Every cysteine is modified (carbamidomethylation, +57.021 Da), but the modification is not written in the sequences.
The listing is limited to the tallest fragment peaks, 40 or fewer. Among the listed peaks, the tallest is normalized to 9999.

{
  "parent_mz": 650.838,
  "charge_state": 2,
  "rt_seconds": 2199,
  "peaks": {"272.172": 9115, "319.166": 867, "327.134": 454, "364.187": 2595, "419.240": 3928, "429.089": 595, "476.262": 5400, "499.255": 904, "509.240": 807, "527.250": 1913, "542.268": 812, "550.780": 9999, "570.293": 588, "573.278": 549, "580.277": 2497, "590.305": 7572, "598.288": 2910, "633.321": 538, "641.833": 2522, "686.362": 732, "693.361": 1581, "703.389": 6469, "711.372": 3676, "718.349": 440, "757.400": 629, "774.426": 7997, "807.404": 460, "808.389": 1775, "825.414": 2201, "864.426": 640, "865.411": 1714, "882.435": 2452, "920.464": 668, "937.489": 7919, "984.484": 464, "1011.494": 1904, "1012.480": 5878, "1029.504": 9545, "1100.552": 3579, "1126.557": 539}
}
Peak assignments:
| m/z | ion |
|---|---|
| 272.172 | y2 |
| 419.240 | y3 |
| 476.262 | y4 |
| 590.305 | y5 |
| 703.389 | y6 |
| 774.426 | y7 |
| 937.489 | y8 |
| 1100.552 | y9 |
| 550.780 | y9 2+ |
| 364.187 | b3 |
| 527.250 | b4 |
| 598.288 | b5 |
| 711.372 | b6 |
| 825.414 | b7 |
| 882.435 | b8 |
| 1029.504 | b9 |
| 1126.557 | b10 |
| 573.278 | y5-NH3 |
| 686.362 | y6-NH3 |
| 757.400 | y7-NH3 |
| 920.464 | y8-NH3 |
| 542.268 | y9-NH3 2+ |
| 509.240 | b4-H2O |
| 580.277 | b5-H2O |
| 693.361 | b6-H2O |
| 807.404 | b7-H2O |
| 808.389 | b7-NH3 |
| 864.426 | b8-H2O |
| 865.411 | b8-NH3 |
| 1011.494 | b9-H2O |
| 1012.480 | b9-NH3 |
| 499.255 | a4 |
| 570.293 | a5 |
| 641.833 | precursor-H2O 2+ |
| 327.134 | int YY |
Suggested sequence: SLYYALNGFPR [confident]
Molecular formula: C62H89N15O16; Monoisotopic mass: 1299.6612 Da; Matched intensity: 97%; Protein: Pyruvate carboxylase (pycA, A0A0H3JRU9); Position in protein: 782-792; Protein's organism: Staphylococcus aureus; Neutral mass: 1299.661 Da; Cleavage: one end was not made by the enzyme

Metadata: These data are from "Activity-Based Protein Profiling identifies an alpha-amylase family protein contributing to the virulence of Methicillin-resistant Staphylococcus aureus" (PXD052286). Sample origin: Staphylococcus aureus. The protease used was trypsin. Setup: LTQ Orbitrap, CID.